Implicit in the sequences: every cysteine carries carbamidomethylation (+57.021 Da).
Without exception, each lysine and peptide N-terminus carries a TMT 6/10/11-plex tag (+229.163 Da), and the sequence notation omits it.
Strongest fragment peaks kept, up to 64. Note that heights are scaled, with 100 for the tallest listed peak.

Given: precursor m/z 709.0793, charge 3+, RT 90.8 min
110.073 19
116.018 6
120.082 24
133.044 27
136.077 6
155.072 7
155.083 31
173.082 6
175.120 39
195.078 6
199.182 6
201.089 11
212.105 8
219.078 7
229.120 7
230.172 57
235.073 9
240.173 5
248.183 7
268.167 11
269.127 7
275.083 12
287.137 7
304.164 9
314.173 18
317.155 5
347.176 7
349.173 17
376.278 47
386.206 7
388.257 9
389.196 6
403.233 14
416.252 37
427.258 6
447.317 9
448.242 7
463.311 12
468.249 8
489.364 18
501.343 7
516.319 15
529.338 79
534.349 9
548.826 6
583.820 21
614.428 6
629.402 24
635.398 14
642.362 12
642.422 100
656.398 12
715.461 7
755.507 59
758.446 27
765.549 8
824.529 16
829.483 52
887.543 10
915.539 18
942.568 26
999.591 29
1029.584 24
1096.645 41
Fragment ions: y1 175.12, y2 304.16, y3 403.23, y4 516.32, y5 629.40, y6 758.45, y7 829.48, y8 942.57, y9 999.59, y10 1096.65, y10²⁺ 548.83, b1 416.25, b2 529.34, b3 642.42, b4 755.51, b5 915.54, b6 1029.58, y2-NH3 287.14, y3-NH3 386.21, a1 388.26, a2 501.34, a3 614.43, a5 887.54, PG internal 155.08, AE internal 201.09, NP internal 212.11, VE internal 229.12, PGL internal 268.17, NPG internal 269.13, CN internal 275.08, LAE internal 314.17, LAEI internal 427.26, PGLAE internal 468.25, immonium C(cam) 133.04, cleaved tag 230.17
Proposed sequence: WLLLCNPGLAEIIVER (prob. 90%)
Modifications: only the fixed ones
Elemental formula: C95[13C]4H162N23[15N]O25S
Theoretical neutral mass: 2124.1968 Da
Explained intensity: 72%
Protein match: Glycogen phosphorylase, brain form (Pygb, Q8CI94)
Position in protein: 492-507
Organism: Mus musculus
Observed mass: 2124.216 Da
Order not shown by the fragments: none

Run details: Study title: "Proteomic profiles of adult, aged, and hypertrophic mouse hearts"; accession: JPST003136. The sample was sourced from Mus musculus. Sample conditions: strain: C57BL/6J; material: heart left ventricle. Enzyme used for proteolysis: trypsin. Instrument: Q Exactive (fragmentation by HCD).